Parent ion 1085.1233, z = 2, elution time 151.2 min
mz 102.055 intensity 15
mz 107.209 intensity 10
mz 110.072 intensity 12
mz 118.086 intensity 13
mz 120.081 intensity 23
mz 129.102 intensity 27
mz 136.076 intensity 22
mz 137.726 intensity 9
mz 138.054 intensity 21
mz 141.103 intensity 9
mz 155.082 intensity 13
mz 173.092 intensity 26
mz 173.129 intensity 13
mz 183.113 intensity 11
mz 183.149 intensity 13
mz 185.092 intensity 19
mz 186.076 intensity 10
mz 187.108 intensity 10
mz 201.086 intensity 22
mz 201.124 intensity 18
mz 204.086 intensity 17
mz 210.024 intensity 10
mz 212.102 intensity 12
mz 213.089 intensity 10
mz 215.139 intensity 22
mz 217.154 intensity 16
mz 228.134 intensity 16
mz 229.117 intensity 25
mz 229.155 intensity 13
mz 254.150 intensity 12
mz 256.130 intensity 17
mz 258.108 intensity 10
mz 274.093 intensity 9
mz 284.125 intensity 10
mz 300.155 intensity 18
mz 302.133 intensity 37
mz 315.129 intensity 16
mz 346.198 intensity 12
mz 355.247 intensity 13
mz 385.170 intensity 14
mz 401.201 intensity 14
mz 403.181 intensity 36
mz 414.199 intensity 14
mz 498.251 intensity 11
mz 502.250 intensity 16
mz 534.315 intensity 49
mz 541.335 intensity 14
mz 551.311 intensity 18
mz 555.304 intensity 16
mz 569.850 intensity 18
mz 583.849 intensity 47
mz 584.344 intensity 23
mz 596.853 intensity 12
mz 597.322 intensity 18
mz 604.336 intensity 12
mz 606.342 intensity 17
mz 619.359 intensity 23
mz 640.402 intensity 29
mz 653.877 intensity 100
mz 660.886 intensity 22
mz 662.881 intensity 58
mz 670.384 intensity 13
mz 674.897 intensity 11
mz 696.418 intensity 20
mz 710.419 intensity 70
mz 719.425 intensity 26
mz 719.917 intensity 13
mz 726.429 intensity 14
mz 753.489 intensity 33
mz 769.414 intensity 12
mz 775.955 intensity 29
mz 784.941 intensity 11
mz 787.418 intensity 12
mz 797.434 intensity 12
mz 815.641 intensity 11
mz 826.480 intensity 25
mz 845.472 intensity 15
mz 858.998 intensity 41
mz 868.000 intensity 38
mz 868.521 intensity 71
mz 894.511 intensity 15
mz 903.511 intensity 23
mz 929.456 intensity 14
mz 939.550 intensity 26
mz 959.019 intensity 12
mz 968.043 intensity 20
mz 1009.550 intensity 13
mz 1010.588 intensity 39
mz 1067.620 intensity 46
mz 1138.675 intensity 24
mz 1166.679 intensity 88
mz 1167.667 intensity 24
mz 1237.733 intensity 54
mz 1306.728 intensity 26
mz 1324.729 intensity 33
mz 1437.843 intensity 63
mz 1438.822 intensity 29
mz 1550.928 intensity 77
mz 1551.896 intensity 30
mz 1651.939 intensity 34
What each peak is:
mz,ion
118.09,y1
217.15,y2
346.20,y3
355.25,b3
640.40,b6
753.49,b7
868.52,b8
939.55,b9
1010.59,b10
1067.62,b11
534.32,b11²⁺
1166.68,b12
583.85,b12²⁺
1237.73,b13
619.36,b13²⁺
662.88,b14²⁺
1437.84,b15
719.43,b15²⁺
1550.93,b16
775.96,b16²⁺
826.48,b17²⁺
1306.73,b14-H2O
653.88,b14-H2O²⁺
710.42,b15-H2O²⁺
868.00,b18-H2O²⁺
903.51,b19-H2O²⁺
968.04,b20-H2O²⁺
155.08,int(TA-H2O)
173.09,int(TA)
173.13,int(SL-CO)
183.11,int(SL-H2O)
201.09,int(AE)
201.12,int(SL)
215.14,int(LT)
228.13,int(AGV)
229.12,int(LD)
258.11,int(DAA)
284.13,int(TAE-H2O)
300.16,int(LDA)
302.13,int(TAE)
315.13,int(DAAG)
401.20,int(TAEV)
403.18,int(TTAE)
102.06,imm. E
Proposed peptides:
1. VVRTALLDAAGVASLLTTAEVV [confident]
Formula: C96H169N25O31
Calculated mass: 2168.2416 Da
Error: -4.4 ppm
Protein: 60 kDa heat shock protein, mitochondrial (HSPD1, P10809)
Position in protein: 524-545
Species: Homo sapiens
Measured neutral mass: 2168.232 Da
Residues the ladder does not order: V1-R3, T4-L6, T18-A19

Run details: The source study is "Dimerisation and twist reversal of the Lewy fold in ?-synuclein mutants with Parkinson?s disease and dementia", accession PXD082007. The sample was taken from Homo sapiens. Recorded for this sample: material: brain; extract: sarkosyl-insoluble fraction; method: label-free LC-MS/MS, Q Exactive Plus. Peptides were produced with trypsin as the protease. Acquired with HCD fragmentation.